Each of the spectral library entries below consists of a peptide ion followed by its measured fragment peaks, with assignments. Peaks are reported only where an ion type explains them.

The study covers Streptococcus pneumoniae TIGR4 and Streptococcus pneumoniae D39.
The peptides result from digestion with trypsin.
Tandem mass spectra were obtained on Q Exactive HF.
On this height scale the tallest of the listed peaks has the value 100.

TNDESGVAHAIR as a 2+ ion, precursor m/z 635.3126
<pre>
175.12 = 49 <y1>
199.07 = 14 <b2-NH3>
209.10 = 13 <internal AH>
216.10 = 49 <b2>
230.08 = 12 <internal ND>
280.14 = 15 <internal AHA>
288.20 = 14 <y2>
314.10 = 37 <b3-NH3>
331.12 = 47 <b3>
362.21 = 11 <y7++>
496.30 = 49 <y4>
567.34 = 91 <y5>
666.40 = 23 <y6>
723.43 = 87 <y7>
810.46 = 100 <y8>
939.50 = 20 <y9>
1054.52 = 35 <y10>
</pre>
Probability: 99%